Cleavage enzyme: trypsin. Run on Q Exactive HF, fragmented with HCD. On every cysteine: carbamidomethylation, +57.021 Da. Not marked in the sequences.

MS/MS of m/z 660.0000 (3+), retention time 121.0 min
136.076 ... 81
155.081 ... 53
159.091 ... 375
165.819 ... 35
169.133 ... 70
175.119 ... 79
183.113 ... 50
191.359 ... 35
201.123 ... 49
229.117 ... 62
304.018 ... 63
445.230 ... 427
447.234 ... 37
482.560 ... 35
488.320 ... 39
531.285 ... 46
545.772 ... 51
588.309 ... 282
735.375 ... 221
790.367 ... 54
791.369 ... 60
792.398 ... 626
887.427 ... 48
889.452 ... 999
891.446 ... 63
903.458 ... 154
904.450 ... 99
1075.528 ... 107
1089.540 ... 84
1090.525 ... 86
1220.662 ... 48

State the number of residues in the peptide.
Number of residues: 17.

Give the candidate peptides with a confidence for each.
VDENGKFLWPGFGENIR 98%

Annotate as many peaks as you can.
155.081 internal PG; 159.091 immonium W; 175.119 y1; 445.230 y8²⁺; 447.234 internal NGKF; 531.285 y4; 588.309 y5; 735.375 y6; 790.367 b7; 792.398 y7; 889.452 y8; 903.458 b8; 1075.528 y9; 1089.540 b9

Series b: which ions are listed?
b7, b8 and b9.

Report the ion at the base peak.
m/z 889.452 is identified as y8, representing the last 8 residues (PGFGENIR), charge 1+.

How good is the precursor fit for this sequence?
Against the calculated m/z of 659.9988, the error is +1.9 ppm.

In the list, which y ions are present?
y1, y4, y5, y6, y7, y8 and y9.